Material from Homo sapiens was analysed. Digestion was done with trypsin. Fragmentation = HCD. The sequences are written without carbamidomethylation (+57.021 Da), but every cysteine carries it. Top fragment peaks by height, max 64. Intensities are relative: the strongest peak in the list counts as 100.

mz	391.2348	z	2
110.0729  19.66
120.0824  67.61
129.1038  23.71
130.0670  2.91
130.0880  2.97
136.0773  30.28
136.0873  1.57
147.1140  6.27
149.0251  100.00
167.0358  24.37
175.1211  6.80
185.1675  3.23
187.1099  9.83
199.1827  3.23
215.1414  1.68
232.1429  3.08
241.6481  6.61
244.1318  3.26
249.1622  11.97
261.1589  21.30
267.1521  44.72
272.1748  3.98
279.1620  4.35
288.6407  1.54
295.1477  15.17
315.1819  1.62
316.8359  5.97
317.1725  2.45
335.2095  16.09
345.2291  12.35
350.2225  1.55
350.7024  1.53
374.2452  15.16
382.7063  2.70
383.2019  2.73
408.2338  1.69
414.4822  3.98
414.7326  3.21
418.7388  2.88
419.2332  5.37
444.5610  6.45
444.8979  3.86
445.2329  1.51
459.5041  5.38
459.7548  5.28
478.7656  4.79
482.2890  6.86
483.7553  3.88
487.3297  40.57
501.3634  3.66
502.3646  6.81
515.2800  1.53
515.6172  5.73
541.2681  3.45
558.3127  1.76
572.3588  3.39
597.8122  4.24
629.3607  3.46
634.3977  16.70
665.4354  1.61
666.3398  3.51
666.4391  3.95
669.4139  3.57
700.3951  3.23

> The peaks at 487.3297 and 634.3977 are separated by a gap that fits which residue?
The observed gap, 147.0680, agrees with the residue mass of phenylalanine (F), 147.0684.

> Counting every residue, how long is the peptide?
The peptide has 6 residues.

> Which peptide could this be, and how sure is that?
FFIINK [strong]

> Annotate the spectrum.
120.0824: immonium F; 129.1038: y1-H2O; 130.0880: y1-NH3; 147.1140: y1; 244.1318: y2-NH3; 261.1589: y2; 267.1521: a2; 295.1477: b2; 374.2452: y3; 408.2338: b3; 487.3297: y4; 634.3977: y5